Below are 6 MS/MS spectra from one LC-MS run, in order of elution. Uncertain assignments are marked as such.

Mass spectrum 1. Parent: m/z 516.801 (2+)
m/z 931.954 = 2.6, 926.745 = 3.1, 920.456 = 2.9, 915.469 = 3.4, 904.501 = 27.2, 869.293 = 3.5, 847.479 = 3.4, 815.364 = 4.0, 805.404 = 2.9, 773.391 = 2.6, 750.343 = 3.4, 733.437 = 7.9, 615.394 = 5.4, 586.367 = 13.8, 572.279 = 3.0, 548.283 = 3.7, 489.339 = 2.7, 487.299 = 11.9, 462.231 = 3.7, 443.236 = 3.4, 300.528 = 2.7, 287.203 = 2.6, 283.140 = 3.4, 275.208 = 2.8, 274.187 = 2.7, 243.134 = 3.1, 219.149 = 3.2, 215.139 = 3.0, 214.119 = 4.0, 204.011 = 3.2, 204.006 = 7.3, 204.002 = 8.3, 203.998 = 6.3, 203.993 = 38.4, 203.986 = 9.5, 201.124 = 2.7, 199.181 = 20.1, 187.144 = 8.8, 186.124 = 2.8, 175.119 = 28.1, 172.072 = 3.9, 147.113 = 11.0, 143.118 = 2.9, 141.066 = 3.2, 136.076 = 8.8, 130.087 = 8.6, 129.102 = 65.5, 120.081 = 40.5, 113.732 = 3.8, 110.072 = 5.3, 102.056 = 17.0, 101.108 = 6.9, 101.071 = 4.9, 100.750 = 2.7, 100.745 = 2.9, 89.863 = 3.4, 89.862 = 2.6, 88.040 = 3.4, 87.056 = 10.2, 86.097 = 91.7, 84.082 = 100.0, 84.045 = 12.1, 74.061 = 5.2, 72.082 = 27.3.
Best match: unassigned

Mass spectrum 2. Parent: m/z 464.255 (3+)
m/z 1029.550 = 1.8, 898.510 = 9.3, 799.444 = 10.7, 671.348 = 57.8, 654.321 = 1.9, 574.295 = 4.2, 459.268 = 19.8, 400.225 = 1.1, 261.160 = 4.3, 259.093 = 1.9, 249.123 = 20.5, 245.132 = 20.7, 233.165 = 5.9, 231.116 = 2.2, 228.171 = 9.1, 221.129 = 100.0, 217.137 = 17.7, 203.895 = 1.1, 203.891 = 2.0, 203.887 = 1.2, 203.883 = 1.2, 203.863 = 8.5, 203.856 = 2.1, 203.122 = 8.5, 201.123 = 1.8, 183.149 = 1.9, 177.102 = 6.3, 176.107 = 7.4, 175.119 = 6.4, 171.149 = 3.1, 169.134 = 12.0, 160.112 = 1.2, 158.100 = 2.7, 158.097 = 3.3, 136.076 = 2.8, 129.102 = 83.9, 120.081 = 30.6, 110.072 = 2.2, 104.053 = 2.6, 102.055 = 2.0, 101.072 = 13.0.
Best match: no reliable match

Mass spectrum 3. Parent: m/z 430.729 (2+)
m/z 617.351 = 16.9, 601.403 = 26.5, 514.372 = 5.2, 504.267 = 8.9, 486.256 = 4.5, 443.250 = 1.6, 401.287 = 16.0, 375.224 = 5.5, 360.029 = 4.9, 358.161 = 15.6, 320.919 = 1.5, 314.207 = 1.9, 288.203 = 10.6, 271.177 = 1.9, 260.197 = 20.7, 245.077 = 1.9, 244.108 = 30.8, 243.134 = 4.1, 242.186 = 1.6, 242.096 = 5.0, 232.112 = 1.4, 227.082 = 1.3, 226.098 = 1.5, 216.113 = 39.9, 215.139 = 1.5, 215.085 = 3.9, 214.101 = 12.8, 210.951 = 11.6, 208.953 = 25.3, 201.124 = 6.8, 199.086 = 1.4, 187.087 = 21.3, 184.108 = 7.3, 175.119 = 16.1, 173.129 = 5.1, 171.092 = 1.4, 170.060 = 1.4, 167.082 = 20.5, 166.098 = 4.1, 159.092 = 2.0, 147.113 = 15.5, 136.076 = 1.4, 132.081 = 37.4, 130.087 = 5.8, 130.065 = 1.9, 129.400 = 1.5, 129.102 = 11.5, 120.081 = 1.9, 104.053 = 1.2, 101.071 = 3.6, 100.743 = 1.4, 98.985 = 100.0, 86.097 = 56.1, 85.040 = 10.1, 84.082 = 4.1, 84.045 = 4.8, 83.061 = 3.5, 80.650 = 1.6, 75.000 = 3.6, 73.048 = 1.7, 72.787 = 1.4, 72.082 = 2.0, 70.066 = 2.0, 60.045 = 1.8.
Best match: GWIEDIK
Assignment confidence: good
Modified residues: none | Order taken from the database: G1-W2
Assignments:
ion	m/z
imm E-H2O	84.05
imm K-NH3	84.08
imm L/I	86.10
y1-H2O	129.10
y1-NH3	130.09
y1	147.11
imm W	159.09
a2	216.11
b2-H2O	226.10
y2-H2O	242.19
b2	244.11
y2	260.20
internal-IED	358.16
y3	375.22
y4-H2O	486.26
y4	504.27
y5	617.35

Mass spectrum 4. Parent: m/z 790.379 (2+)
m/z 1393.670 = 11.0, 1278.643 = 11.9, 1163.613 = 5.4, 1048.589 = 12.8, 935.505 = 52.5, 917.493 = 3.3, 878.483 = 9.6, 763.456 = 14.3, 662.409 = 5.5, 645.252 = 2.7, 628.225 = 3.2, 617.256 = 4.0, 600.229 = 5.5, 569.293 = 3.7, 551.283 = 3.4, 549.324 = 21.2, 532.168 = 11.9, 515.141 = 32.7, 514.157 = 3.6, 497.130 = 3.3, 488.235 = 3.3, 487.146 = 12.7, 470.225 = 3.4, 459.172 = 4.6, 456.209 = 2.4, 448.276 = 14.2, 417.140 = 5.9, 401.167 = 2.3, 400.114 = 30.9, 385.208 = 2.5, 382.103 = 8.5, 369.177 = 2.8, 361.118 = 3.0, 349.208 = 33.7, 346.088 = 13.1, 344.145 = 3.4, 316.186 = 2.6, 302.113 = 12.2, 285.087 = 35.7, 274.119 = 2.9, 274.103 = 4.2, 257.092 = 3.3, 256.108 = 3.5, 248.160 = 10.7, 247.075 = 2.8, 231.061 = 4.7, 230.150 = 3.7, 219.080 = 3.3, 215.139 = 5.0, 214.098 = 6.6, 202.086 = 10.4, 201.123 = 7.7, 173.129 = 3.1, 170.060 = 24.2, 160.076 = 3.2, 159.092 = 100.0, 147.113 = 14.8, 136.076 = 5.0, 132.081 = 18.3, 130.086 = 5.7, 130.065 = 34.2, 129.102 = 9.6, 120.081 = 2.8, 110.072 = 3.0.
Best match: not identified

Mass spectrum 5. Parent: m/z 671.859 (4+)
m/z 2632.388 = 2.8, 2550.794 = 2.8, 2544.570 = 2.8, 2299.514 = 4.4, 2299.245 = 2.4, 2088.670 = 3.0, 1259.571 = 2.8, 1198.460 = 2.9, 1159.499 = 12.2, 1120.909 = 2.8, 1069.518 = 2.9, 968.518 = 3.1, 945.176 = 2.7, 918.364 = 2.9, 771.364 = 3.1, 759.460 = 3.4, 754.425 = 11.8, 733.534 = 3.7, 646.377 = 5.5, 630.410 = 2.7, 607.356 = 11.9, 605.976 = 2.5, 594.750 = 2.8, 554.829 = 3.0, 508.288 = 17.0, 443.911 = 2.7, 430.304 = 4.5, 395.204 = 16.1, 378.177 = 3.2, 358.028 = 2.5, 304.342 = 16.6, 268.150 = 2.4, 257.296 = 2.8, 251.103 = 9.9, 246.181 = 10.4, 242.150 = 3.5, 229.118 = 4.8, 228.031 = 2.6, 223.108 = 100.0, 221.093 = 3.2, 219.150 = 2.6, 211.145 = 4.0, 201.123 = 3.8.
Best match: SYGGYSNIKLIQENTEKLSEALVK
Assignment confidence: tentative
Assignments:
ion	m/z
internal-LS	201.12
internal-YG	221.09
a2	223.11
internal-IQ	242.15
y2	246.18
b2	251.10
y4	430.30
y6	646.38
y7	759.46

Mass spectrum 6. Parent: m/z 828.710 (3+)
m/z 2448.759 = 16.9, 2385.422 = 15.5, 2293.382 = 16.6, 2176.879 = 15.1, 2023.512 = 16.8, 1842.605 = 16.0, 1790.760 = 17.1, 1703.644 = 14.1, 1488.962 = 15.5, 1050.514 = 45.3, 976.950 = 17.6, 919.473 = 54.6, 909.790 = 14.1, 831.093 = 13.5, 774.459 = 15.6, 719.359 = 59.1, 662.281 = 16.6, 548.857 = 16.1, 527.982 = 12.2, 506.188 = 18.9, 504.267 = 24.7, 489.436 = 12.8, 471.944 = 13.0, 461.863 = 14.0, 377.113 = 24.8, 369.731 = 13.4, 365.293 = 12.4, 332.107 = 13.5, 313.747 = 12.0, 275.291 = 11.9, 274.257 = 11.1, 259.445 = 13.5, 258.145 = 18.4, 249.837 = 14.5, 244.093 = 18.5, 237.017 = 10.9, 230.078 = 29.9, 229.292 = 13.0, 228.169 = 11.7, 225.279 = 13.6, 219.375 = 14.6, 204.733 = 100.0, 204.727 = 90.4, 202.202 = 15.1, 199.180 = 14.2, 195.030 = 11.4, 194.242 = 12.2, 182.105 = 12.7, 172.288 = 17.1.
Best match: unassigned

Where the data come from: Protein cleavage by trypsin. Spectrometer: Q Exactive.